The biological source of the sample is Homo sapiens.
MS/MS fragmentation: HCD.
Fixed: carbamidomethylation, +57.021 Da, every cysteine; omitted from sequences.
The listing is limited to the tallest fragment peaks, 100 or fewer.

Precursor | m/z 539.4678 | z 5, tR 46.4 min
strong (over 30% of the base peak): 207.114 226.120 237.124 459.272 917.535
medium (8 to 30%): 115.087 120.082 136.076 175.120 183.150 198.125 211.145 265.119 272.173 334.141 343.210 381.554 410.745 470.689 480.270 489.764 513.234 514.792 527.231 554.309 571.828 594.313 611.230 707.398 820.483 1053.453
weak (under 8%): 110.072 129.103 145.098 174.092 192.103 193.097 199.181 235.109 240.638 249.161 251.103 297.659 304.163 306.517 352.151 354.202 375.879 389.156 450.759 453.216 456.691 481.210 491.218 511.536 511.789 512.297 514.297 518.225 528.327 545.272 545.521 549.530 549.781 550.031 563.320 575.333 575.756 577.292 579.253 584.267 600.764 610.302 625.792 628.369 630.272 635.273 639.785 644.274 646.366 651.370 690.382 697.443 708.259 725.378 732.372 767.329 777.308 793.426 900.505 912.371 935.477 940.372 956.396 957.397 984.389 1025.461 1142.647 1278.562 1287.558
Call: SEFRTYSFPCYLPQPLINHAPR
Match probability: 90%
Calculated mass: 2692.3220 Da
Precursor error: -7.2 ppm
Share of listed intensity explained: 67%
From protein: Cyclin-dependent kinase 18 (CDK18, Q07002)
Protein's organism: Homo sapiens
Order not fixed by the main ion series: S1-Y11, P13-Q14
Fragment annotation:
110.07,H immonium
120.08,F immonium
136.08,Y immonium
175.12,y1
183.15,int LP-CO
198.13,int PQ-CO
207.11,int SF-CO
211.15,int LP
226.12,int PQ
235.11,int SF
237.12,int TY-CO
240.64,y4++
251.10,int YS
265.12,int TY
272.17,y2
297.66,y5++
306.52,y8+++
334.14,int TYS-H2O
343.21,y3
352.15,int TYS
354.20,y6++
381.55,y10+++
410.75,y7++
450.76,y8-NH3++
459.27,y8++
480.27,y4
514.79,y9-NH3++
563.32,y10-NH3++
571.83,y10++
575.33,int PLINH
577.29,y5-NH3
594.31,y5
628.37,y11++
646.37,int PLINHA
707.40,y6
820.48,y7
900.51,y8-NH3
917.54,y8
1142.65,y10